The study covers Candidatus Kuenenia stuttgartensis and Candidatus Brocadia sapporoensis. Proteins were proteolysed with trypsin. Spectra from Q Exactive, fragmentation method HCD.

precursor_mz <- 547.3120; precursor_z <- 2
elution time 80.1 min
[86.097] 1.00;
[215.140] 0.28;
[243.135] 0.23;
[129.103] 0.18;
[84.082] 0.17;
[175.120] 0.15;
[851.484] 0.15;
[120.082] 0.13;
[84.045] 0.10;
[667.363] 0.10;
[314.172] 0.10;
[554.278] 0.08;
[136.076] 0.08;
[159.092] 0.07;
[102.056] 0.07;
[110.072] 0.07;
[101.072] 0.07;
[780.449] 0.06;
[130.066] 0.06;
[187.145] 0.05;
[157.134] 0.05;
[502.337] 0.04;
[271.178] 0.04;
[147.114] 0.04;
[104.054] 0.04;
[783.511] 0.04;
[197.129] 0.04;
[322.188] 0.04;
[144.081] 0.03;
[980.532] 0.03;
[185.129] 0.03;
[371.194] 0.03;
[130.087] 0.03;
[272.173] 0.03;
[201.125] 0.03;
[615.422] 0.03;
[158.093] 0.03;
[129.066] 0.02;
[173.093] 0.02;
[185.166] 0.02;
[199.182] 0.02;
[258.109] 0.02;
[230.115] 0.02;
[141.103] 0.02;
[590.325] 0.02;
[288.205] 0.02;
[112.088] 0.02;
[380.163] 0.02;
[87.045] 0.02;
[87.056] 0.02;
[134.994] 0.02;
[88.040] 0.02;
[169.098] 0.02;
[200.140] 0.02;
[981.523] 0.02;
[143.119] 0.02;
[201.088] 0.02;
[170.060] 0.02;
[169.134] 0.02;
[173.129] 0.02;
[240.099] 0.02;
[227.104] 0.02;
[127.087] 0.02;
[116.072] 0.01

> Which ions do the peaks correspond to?
| m/z | ion |
|---|---|
| 86.10 | L/I immonium |
| 215.14 | a2 |
| 243.14 | b2 |
| 175.12 | y1 |
| 851.48 | y7 |
| 84.05 | E-H2O immonium |
| 667.36 | y5 |
| 314.17 | b3 |
| 554.28 | y4 |
| 136.08 | Y immonium |
| 102.06 | E immonium |
| 780.45 | y6 |
| 157.13 | int(AL-CO) |
| 271.18 | y2-NH3 |
| 980.53 | y8 |
| 185.13 | int(AL) |
| 158.09 | y1-NH3 |
| 173.09 | int(EA-CO) |
| 288.21 | y2 |
| 112.09 | R-NH3 immonium |
| 380.16 | int(ICY) |
| 201.09 | int(EA) |

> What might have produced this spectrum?
* LEALICYIR (very high, 99%)

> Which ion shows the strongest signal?
The ion L/I immonium gives the peak at m/z 86.097; it corresponds to the immonium ion of leucine or isoleucine.

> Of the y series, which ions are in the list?
y1, y2, y4, y5, y6, y7 and y8.